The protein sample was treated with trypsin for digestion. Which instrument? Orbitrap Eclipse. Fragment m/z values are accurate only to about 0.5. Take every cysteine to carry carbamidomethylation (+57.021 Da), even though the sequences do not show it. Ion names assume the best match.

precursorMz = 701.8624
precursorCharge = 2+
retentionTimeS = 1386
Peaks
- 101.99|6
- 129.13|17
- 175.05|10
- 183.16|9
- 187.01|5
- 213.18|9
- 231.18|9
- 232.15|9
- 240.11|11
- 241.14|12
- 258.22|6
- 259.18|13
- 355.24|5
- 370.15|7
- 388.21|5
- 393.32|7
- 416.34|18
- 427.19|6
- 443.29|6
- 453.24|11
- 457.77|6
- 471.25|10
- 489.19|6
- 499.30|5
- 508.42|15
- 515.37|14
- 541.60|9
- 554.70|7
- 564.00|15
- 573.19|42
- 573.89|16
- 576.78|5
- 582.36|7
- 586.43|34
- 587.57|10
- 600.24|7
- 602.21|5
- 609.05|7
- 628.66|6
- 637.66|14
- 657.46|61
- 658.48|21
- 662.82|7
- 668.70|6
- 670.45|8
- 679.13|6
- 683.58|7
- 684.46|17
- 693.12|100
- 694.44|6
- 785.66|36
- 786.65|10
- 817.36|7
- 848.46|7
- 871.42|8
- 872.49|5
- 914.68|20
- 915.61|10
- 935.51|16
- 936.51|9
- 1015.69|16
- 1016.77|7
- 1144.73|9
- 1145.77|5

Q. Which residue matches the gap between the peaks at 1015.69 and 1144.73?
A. With a residue mass of 129.04, glutamate (E) matches the gap of 129.04.

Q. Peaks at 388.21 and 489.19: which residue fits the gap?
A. The gap amounts to 100.98; the matching residue is threonine (T) at residue mass 101.05.

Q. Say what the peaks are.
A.
175.05: y1+
416.34: y4+
515.37: y5+
586.43: y6+
657.46: y7+
785.66: y8+
393.32: y8++
914.68: y9+
457.77: y9++
1015.69: y10+
508.42: y10++
1144.73: y11+
573.19: y11++
637.66: y12++
259.18: b2+
388.21: b3+
489.19: b4+
817.36: b7+
564.00: y11-H2O++
241.14: b2-H2O+
370.15: b3-H2O+
471.25: b4-H2O+
600.24: b5-H2O+
871.42: b8-NH3+
101.99: a1+
231.18: a2+
693.12: parent-H2O++
587.57: y6+ 13C
658.48: y7+ 13C
786.65: y8+ 13C
872.49: b8-NH3+ 13C
915.61: y9+ 13C
1016.77: y10+ 13C
1145.77: y11+ 13C

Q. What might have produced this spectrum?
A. EEETEKAAVALGR (0.99)

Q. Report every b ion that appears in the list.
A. b2, b3, b4 and b7.